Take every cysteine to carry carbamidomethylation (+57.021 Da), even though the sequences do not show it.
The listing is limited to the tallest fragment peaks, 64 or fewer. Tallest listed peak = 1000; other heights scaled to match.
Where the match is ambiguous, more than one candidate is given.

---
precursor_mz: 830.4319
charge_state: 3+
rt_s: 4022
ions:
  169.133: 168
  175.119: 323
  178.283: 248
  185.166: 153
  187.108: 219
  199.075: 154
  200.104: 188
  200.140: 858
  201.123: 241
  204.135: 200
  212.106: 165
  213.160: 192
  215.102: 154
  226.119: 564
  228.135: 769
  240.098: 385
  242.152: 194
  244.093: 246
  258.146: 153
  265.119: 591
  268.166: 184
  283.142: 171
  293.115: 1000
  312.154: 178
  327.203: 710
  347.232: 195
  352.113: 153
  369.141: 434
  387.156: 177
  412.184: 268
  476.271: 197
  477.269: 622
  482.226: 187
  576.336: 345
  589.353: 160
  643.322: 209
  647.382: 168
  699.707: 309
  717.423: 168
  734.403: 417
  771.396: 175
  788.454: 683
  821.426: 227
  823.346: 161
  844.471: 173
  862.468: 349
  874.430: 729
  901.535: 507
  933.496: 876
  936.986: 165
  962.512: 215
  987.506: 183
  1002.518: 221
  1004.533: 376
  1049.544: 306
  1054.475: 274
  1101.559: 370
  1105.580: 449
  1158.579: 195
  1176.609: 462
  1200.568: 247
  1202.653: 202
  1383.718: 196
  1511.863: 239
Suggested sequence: NLVSSAQATQDVLASAAQSAVGSVSK (high)
Modifications: none | Theoretical neutral mass: 2488.2769 Da | Precursor error: -1.2 ppm | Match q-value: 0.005 | Measured neutral mass: 2488.274 Da | Stretches of unproven order: N1-L2, S4-A8, T9-S15, G22-K26
Assigned peaks: 933.496 y10 | 200.140 a2 | 228.135 b2 | 327.203 b3 | 477.269 y5 | 734.403 y8 | 1004.533 y11 | 862.468 y9 | 576.336 y6 | 987.506 y11-NH3 | 771.396 b8 | 647.382 y7 | 258.146 internal SAV

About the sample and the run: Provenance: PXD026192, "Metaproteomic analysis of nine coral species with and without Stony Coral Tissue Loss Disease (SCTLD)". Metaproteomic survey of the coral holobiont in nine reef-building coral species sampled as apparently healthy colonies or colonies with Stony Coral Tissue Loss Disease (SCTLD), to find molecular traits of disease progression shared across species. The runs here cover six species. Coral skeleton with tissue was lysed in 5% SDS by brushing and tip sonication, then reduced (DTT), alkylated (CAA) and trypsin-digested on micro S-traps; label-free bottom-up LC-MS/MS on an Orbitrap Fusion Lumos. Conditions of this sample: organism: Diploria labyrinthiformis; material: coral nubbin (tissue with skeleton). Protein digestion was performed with trypsin. Mass spectrometer used: Orbitrap Fusion Lumos.